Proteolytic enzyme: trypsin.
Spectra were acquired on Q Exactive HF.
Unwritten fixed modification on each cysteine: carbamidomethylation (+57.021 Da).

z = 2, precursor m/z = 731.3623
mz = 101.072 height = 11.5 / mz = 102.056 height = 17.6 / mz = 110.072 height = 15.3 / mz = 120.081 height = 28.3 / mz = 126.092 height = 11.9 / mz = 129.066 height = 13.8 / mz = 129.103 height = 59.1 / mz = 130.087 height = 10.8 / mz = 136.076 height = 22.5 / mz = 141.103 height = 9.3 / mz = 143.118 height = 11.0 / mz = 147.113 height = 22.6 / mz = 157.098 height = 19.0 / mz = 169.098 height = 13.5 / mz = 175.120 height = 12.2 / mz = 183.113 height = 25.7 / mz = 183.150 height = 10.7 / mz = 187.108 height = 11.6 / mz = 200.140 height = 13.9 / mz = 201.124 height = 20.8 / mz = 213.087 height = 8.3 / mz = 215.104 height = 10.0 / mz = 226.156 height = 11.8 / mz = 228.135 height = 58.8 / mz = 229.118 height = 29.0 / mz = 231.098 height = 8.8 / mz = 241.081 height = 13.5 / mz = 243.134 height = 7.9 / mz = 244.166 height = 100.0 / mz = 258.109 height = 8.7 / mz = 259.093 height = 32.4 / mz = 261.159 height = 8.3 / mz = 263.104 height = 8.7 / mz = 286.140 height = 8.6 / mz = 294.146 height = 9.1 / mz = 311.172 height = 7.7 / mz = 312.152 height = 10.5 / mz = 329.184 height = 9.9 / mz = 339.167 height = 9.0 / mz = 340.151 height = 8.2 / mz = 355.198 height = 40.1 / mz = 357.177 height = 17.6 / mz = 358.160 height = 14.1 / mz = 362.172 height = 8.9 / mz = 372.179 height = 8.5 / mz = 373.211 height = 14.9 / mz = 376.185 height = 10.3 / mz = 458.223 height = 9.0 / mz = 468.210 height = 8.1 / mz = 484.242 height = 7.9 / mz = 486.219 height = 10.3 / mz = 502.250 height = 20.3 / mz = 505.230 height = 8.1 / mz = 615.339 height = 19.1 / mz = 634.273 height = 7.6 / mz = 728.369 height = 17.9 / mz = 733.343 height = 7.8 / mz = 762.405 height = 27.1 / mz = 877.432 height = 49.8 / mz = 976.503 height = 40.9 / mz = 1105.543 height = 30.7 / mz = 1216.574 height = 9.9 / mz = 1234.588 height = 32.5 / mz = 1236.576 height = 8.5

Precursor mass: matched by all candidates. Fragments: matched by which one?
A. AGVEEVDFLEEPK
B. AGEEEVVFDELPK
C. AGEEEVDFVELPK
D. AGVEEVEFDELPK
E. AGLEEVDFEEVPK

The answer is AGVEEVDFLEEPK, option A.

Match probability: 99%
Explained peaks: {"a2": 101.072, "Imm-E": 102.056, "Imm-F": 120.081, "b2": 129.066, "y1-H2O": 129.103, "y1-NH3": 130.087, "y1": 147.113, "internal-GV": 157.098, "internal-VD-CO": 187.108, "a3": 200.140, "internal-VE-CO": 201.124, "internal-VD": 215.104, "y2-H2O": 226.156, "b3": 228.135, "internal-VE": 229.118, "internal-EE-CO": 231.098, "internal-EE-H2O": 241.081, "internal-LE": 243.134, "y2": 244.166, "internal-EE": 259.093, "internal-FL": 261.159, "internal-DF": 263.104, "internal-GVE": 286.140, "a4": 329.184, "b4-H2O": 339.167, "internal-VEE-H2O": 340.151, "y3-H2O": 355.198, "b4": 357.177, "internal-VEE": 358.160, "internal-VDF": 362.172, "internal-LEE": 372.179, "y3": 373.211, "internal-DFL": 376.185, "a5": 458.223, "b5-H2O": 468.210, "y4-H2O": 484.242, "b5": 486.219, "y4": 502.250, "internal-DFLE": 505.230, "y5": 615.339, "y6": 762.405, "y7": 877.432, "y8": 976.503, "y9": 1105.543, "y10-H2O": 1216.574, "y10": 1234.588}